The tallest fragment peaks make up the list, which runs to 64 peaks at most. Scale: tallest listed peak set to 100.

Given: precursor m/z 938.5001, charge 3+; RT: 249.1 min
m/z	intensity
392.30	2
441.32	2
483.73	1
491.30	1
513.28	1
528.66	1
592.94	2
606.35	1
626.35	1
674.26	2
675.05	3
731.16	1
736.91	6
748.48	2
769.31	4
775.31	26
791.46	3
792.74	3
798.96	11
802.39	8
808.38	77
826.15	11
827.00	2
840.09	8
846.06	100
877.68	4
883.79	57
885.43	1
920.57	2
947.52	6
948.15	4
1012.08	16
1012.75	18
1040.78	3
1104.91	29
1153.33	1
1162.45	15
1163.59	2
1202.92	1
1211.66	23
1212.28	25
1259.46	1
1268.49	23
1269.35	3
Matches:
* [+229.1629]-VALTGLTVAEYFRDQEGQDVLLF [near certain, 99%]
Modified residues: a TMT 6/10/11-plex tag on the N-terminus; Theoretical neutral mass: 2812.4850 Da; Share of listed intensity explained: 37%; Backbone bonds with an ion: 9 of 22; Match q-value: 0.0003; Precursor neutral mass: 2812.478 Da; Peptide ends: one end was not made by the enzyme
Explained peaks: y3 = 392.30 | y7 = 791.46 | b13(2+) = 826.15 | b14(2+) = 883.79 | b15(2+) = 947.52 | b16(2+) = 1012.08 | b17(2+) = 1040.78 | b18(2+) = 1104.91 | b19(2+) = 1162.45 | b20(2+) = 1211.66 | b21(2+) = 1268.49

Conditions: Sample: Rattus norvegicus. Sample details: strain: Han Wistar (RjHan:WI); time: 12 weeks on diet; diet: CDAA and CSAA animals mixed in one TMT plex. Proteins were subjected to digestion with trypsin. Instrument = Orbitrap Fusion Lumos; fragmentation = CID. The fragment scans are low resolution (about ±0.5 m/z).